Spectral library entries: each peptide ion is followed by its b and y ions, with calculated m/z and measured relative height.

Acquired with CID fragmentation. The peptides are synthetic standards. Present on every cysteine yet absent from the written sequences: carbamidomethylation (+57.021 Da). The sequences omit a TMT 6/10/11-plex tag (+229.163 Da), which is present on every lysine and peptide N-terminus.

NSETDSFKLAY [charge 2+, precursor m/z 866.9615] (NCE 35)
344.213	3	b1
431.245	2	b2
560.288	6	b3
661.335	3	b4
684.364	32	b8++
723.460	4	y4
740.906	30	b9++
776.362	100	b5
870.529	1	y5
957.561	30	y6
1010.463	3	b7
1072.588	3	y7
1173.635	7	y8
1302.678	2	y9
1389.710	4	y10

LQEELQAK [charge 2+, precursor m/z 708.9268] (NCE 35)
343.254	49	b1
344.731	8	y4++
376.276	75	y1
447.313	62	y2
471.313	47	b2
473.774	7	y6++
537.803	2	y7++
575.371	57	y3
600.355	70	b3
688.456	100	y4
729.398	87	b4
817.498	73	y5
842.482	54	b5
946.541	60	y6
970.541	68	b6
1041.578	43	b7
1074.599	63	y7

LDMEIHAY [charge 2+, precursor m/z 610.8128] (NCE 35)
253.118	3	y2
390.177	12	y3
458.281	11	b2
484.757	100	b6++
503.261	14	y4
520.276	80	b7++
589.322	3	b3
718.364	32	b4
763.344	5	y6
831.448	61	b5
878.371	1	y7
968.507	6	b6